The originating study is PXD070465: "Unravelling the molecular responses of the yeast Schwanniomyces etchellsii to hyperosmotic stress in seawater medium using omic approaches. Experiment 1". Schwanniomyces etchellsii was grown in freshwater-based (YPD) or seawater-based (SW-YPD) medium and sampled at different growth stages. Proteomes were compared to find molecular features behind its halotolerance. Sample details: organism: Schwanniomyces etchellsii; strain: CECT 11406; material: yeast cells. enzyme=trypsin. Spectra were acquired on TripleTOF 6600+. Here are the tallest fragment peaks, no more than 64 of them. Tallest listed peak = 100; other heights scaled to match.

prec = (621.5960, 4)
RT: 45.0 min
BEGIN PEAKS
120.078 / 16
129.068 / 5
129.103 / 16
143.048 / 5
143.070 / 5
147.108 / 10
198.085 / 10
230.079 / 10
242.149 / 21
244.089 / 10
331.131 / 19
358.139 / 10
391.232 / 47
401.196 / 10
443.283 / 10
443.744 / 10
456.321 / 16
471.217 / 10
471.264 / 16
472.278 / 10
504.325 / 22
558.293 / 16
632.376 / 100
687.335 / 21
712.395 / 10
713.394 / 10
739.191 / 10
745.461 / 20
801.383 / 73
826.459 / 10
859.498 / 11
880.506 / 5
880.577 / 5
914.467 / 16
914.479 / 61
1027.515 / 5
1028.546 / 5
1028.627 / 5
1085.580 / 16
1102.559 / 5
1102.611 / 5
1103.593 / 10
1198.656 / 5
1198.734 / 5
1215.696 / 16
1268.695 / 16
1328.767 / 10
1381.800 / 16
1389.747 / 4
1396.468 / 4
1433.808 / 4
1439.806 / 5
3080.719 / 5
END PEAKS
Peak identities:
| m/z | ion |
|---|---|
| 391.232 | y3 +PFK |
| 504.325 | y4 +L |
| 632.376 | y6 +GA |
| 745.461 | y7 +L |
| 859.498 | y8 +N |
| 1102.611 | y10 +QD |
| 1215.696 | y11 +I |
| 1328.767 | y12 +L |
| 471.264 | b4 |
| 558.293 | b5 +S |
| 687.335 | b6 +E |
| 801.383 | b7 +N |
| 401.196 | b7^2 |
| 914.467 | b8 +I |
| 1268.695 | b11 +IQL |
| 1381.800 | b12 +I |
| 129.103 | y1-H2O |
| 1085.580 | y10-NH3 |
| 1198.656 | y11-NH3 |
| 1439.806 | y13-NH3 |
| 230.079 | int(DN) |
| 242.149 | int(IQ) |
| 471.217 | int(IQDN) |
| 120.078 | F immonium |
Candidate: RNTVSENIIQLIQDNLGALPFK
Assignment confidence: high
Modifications: none
Formula: C110H183N31O34
Precursor mass error: +0.2 ppm
Backbone bonds with an ion: 13 of 21
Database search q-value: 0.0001
Observed mass: 2482.355 Da